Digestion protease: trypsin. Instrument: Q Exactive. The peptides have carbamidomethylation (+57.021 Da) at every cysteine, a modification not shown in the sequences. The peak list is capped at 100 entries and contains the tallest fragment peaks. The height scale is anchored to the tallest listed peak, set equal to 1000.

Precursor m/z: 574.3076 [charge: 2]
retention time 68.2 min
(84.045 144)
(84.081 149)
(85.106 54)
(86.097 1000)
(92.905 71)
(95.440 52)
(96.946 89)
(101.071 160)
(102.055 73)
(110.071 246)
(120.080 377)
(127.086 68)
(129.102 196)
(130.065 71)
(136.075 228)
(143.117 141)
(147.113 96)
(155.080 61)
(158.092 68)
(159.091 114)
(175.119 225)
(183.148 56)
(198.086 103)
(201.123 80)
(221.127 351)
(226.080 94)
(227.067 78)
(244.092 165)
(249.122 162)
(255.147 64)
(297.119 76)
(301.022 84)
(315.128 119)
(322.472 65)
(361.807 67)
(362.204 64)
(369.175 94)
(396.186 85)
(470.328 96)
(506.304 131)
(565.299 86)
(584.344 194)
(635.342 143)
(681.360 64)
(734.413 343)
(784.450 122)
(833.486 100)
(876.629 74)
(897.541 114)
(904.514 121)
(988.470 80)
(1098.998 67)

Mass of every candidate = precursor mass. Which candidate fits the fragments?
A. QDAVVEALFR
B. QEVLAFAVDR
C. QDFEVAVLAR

Chosen: A (QDAVVEALFR).

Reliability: very high
Annotated peaks:
m/z 86.097: immonium L/I
m/z 120.080: immonium F
m/z 734.413: y6
m/z 175.119: y1
m/z 244.092: b2
m/z 101.071: a1
m/z 84.045: immonium E-H2O
m/z 635.342: y5
m/z 506.304: y4
m/z 904.514: y8
m/z 315.128: b3
m/z 833.486: y7
m/z 226.080: b2-H2O
m/z 565.299: parent-H2O++
m/z 396.186: b4-H2O
m/z 227.067: b2-NH3
m/z 297.119: b3-H2O
m/z 102.055: immonium E
m/z 158.092: y1-NH3